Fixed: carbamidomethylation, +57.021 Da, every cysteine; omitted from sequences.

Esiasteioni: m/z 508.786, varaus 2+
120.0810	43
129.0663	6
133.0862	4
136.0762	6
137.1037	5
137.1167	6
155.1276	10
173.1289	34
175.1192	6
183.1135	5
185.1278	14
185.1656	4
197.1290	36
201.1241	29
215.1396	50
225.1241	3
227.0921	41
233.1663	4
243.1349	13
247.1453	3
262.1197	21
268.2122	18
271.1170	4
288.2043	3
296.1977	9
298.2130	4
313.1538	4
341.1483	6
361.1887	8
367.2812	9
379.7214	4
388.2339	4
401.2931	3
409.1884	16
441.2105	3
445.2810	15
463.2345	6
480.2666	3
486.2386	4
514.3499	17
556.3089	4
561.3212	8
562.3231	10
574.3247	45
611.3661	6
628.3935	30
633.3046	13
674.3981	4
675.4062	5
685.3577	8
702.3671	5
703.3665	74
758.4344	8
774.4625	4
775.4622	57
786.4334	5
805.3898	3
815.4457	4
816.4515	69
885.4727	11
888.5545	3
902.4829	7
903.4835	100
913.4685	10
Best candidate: LSLEEFIR(+10)
Certainty: 0.99
Modified residues: a heavy SILAC label on R8 | Matched intensity: 54% | Bond coverage: 7 of 7 | Neutral mass: 1015.557 Da | Residues whose order the peaks leave open: none
Fragment matches:
| m/z | ion |
|---|---|
| 903.4835 | y7 |
| 703.3665 | y5 |
| 816.4515 | y6 |
| 215.1396 | int. LE-CO |
| 574.3247 | y4 |
| 120.0810 | imm F |
| 173.1289 | a2 |
| 201.1241 | b2 |
| 445.2810 | y3 |
| 185.1278 | y1 |
| 243.1349 | int. LE |
| 885.4727 | y7-H2O |
| 296.1977 | b3-H2O |
| 685.3577 | y5-H2O |
| 183.1135 | b2-H2O |
| 556.3089 | y4-H2O |
| 298.2130 | y2 |
| 225.1241 | int. LE-H2O |

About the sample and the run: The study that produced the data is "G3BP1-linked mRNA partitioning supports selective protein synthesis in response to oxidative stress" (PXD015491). Organism(s): Homo sapiens. The sample: strain: PC-3; material: cells; extract: streptavidin pull-down of APEX-biotinylated proteins; silac mix: light empty-vector APEX control and heavy APEX-G3BP1. The protease here was trypsin. Recorded with HCD fragmentation (instrument: Orbitrap Fusion Lumos).